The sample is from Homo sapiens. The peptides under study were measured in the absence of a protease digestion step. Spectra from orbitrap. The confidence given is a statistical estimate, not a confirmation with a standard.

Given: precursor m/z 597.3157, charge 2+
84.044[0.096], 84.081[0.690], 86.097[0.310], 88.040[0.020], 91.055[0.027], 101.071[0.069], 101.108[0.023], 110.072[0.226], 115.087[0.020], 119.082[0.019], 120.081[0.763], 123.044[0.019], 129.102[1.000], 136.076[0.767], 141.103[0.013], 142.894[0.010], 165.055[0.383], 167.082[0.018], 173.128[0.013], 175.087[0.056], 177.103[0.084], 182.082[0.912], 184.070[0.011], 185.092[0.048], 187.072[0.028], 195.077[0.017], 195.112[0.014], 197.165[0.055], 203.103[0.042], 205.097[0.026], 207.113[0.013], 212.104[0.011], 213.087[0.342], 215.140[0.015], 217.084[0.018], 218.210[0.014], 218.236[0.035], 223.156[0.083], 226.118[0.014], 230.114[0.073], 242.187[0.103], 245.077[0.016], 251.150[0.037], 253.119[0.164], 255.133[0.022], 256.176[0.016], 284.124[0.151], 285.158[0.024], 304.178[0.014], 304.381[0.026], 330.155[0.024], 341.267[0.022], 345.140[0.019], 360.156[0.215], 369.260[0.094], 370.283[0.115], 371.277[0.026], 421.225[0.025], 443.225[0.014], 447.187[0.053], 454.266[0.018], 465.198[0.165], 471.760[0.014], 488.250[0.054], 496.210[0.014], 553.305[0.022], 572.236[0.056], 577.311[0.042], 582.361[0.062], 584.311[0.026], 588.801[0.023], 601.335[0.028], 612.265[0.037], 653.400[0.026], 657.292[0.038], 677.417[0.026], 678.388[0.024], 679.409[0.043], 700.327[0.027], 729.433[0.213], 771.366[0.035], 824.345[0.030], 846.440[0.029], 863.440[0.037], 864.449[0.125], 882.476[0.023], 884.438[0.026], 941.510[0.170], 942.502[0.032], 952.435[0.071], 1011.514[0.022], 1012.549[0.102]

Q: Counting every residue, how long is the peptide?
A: 10 amino acid residues.

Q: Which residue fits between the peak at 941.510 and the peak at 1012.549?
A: The observed gap, 71.039, agrees with the residue mass of alanine (A), 71.037.

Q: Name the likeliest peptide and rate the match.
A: KLKPDFPDAY, near certain, 99%

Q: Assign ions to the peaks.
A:
| m/z | ion |
|---|---|
| 84.081 | immonium K-17 |
| 86.097 | immonium L/I |
| 88.040 | immonium D |
| 101.108 | a1 |
| 120.081 | immonium F |
| 136.076 | immonium Y |
| 182.082 | y1 |
| 185.092 | internal-PD-28 |
| 187.072 | internal-DA |
| 213.087 | internal-PD |
| 242.187 | b2 |
| 253.119 | y2 |
| 284.124 | internal-PDA |
| 360.156 | internal-PDF |
| 370.283 | b3 |
| 447.187 | y4-18 |
| 454.266 | internal-LKPD |
| 465.198 | y4 |
| 488.250 | internal-KPDF |
| 572.236 | internal-PDFPD |
| 582.361 | b5 |
| 588.801 | p-17^2 |
| 612.265 | y5 |
| 729.433 | b6 |
| 824.345 | y7 |
| 941.510 | b8 |
| 952.435 | y8 |
| 1012.549 | b9 |

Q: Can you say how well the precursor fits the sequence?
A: The calculated m/z comes out at 597.3137, for an error of +3.4 ppm.

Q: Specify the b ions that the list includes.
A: b2, b3, b5, b6, b8 and b9.